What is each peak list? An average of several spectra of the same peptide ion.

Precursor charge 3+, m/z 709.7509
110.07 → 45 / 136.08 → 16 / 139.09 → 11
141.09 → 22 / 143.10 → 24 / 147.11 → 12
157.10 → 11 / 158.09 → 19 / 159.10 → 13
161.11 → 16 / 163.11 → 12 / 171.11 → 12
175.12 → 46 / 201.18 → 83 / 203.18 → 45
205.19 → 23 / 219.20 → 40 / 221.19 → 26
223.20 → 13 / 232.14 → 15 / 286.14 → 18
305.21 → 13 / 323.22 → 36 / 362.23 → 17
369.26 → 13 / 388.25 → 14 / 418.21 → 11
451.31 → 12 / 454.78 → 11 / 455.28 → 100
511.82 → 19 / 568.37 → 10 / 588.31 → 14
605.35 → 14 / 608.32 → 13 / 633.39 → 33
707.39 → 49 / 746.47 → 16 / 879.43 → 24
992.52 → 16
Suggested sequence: [iTRAQ8plex]-K[iTRAQ8plex]GDLLLGDVAFQSR [secure, 99%]
Mods: an iTRAQ 8-plex tag on the N-terminus and an iTRAQ 8-plex tag on K1
Molecular formula: C81[13C]14H159N25[15N]2O27
Organism: Arabidopsis thaliana
Residues the ladder does not order: G2-D3, G7-D8, A10-S13
Peak annotations:
455.28  b3++
707.39  y6
175.12  y1
879.43  y8
158.09  y1-NH3
511.82  b4++
286.14  internal-GDL
992.52  y9
305.21  cleaved tag
369.26  b1++
608.32  y5
568.37  b5++

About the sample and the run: Source species: Arabidopsis thaliana. The data were collected using HCD fragmentation.